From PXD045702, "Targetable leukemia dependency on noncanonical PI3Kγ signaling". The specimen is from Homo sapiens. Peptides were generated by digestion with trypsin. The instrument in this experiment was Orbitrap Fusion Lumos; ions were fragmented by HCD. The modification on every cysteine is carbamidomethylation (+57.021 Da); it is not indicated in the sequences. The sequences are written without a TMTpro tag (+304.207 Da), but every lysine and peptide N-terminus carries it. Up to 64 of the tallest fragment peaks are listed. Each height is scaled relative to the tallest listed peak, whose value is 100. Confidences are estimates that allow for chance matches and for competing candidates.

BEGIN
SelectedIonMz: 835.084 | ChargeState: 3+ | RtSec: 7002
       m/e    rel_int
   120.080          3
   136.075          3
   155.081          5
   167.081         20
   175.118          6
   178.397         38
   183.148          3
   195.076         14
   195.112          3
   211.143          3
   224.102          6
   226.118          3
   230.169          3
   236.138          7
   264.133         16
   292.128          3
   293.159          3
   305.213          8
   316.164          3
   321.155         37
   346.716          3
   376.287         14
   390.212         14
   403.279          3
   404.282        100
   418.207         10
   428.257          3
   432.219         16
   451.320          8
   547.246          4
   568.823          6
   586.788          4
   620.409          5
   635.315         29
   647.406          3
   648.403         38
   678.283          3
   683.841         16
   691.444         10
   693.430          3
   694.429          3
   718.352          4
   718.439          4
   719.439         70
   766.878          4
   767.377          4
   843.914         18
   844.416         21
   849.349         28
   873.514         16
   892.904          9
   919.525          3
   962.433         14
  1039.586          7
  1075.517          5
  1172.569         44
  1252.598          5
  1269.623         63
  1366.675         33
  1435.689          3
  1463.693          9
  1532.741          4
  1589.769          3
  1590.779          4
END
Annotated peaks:
120.080: immonium F
155.081: internal PG
175.118: y1
183.148: internal PL-CO
195.112: internal PP
211.143: internal PL
226.118: internal APG
305.213: cleaved tag
316.164: internal PFA
376.287: a1
404.282: b1
432.219: y3
547.246: y4
586.788: y10++
620.409: a3
635.315: y11++
648.403: b3
678.283: y5
683.841: y12++
691.444: a4
718.352: y13-H3PO4++
719.439: b4
766.878: y14-H3PO4++
767.377: y14-H3PO4++ isotope
843.914: y16-H3PO4++
844.416: y16-H3PO4++ isotope
849.349: y7
873.514: b6
892.904: y16++
962.433: y8
1039.586: b8-H3PO4
1075.517: y9
1172.569: y10
1252.598: y11-NH3
1269.623: y11
1366.675: y12
1435.689: y13-H3PO4
1532.741: y14-H3PO4
1589.769: y15-H3PO4
1590.779: y15-H3PO4 isotope
Possible peptides:
#1 VPFAPGPS[Phospho]PPPLLGNMDQER (prob. 99%)
Monoisotopic mass: 2502.2303 Da
Explained intensity: 74%
Cleavages seen: 14 of 19
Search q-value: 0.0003
Neutral mass: 2502.230 Da